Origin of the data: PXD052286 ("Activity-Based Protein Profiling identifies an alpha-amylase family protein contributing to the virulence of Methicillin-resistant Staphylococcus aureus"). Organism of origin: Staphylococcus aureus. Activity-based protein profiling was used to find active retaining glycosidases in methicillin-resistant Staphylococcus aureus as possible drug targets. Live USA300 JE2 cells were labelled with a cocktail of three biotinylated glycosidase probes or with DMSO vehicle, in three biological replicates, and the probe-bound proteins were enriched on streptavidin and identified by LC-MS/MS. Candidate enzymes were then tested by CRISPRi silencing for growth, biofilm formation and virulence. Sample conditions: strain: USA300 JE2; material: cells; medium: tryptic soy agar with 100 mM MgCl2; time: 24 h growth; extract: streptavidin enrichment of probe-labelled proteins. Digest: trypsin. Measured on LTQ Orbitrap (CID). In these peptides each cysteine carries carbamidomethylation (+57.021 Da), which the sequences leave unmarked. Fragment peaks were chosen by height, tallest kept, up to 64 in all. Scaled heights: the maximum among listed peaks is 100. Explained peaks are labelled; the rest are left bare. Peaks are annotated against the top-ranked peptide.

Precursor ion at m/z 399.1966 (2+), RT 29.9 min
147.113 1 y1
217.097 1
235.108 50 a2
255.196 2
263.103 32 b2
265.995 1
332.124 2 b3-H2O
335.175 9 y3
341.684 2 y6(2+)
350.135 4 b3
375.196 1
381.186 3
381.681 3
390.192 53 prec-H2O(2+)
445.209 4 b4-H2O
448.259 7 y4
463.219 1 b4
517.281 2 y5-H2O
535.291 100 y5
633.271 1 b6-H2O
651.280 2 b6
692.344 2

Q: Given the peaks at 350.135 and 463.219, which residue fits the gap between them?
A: Gap: 113.084 | Match: leucine or isoleucine (L/I) | Residue mass: 113.084

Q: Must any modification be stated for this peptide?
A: No, nothing to report.

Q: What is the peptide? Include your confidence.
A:
1. DFSLGMK [confident]

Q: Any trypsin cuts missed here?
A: There are none.

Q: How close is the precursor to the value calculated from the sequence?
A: The theoretical value, m/z 399.1967, yields a relative error of -0.3 ppm.

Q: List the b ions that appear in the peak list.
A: b2, b3, b4 and b6.

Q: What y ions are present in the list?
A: y1, y3, y4, y5 and y6.